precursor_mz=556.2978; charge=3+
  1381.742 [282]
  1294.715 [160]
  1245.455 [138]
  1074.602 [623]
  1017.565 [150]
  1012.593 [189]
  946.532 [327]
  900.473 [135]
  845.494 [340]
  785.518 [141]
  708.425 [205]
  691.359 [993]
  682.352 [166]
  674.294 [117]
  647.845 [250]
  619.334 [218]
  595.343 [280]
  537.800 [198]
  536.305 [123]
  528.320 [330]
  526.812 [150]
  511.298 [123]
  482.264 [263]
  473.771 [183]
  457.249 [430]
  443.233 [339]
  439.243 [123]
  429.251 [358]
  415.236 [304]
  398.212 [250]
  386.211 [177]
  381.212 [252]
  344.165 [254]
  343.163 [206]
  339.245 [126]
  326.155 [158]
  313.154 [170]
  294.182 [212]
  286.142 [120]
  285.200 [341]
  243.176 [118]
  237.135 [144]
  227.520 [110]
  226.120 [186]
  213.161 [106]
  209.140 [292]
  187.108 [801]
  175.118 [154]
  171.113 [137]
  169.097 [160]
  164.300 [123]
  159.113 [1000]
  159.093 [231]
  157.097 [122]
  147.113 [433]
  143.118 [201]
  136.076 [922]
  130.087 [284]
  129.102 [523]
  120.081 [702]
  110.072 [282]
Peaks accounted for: 147.113 -> y1 +K, 294.182 -> y2 +F, 381.212 -> y3 +S, 482.264 -> y4 +T, 595.343 -> y5 +L, 708.425 -> y6 +L, 845.494 -> y7 +H, 946.532 -> y8 +T, 473.771 -> y8++, 1017.565 -> y9 +A, 1074.602 -> y10 +G, 537.800 -> y10++, 619.334 -> y11++ +Y, 647.845 -> y12++ +G, 691.359 -> y13++ +S, 187.108 -> b2 +VS, 129.102 -> y1-H2O, 130.087 -> y1-NH3, 682.352 -> y13-H2O++, 169.097 -> b2-H2O, 159.113 -> a2, 110.072 -> imm(H), 120.081 -> imm(F), 136.076 -> imm(Y)
Peptide call: VSVSGYGATHLLTSFK
Posterior probability: 99%
Modified residues: none
Chemical formula: C76H119N19O23
Cleavages seen: 14 of 15
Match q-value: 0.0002
Measured neutral mass: 1665.872 Da
Stretches of unproven order: V1-S2

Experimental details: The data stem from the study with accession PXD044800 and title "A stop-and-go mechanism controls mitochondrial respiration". organism=Saccharomyces cerevisiae. Experimental condition: material: mitochondria. The digestion used trypsin. The mass spectrometer used for acquisition was Orbitrap Exploris 480.